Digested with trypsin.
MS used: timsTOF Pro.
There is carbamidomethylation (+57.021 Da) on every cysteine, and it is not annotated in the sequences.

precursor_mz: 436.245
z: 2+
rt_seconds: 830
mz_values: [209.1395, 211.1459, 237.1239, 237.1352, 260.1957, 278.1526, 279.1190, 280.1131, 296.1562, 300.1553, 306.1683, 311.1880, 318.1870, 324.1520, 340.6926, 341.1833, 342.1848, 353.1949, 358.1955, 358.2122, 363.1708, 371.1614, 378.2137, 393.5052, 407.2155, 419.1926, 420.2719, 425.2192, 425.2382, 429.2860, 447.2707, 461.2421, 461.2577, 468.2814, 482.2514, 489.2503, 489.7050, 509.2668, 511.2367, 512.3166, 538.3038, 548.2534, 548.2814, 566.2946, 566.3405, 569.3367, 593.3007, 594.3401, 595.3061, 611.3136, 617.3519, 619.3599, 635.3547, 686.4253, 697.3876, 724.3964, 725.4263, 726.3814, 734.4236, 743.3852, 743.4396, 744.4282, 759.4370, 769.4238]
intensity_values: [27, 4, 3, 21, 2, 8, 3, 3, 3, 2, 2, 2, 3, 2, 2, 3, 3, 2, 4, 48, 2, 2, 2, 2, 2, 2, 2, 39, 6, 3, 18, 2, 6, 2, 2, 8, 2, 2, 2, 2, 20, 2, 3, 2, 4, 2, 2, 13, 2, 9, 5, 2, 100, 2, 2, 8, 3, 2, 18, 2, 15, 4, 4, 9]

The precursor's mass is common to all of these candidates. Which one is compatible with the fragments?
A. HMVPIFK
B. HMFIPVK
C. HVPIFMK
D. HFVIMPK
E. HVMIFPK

Candidate C: HVPIFMK. Ion matches (b and y): 1 for A, 1 for B, 9 for C, 1 for D and 4 for E.

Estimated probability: 99%
Annotation:
278.15 y2
425.22 y3
538.30 y4
635.35 y5
318.19 y5^2
734.42 y6
237.14 b2
447.27 b4
594.34 b5
209.14 a2
566.34 a5
358.21 internal PIF
489.25 internal PIFM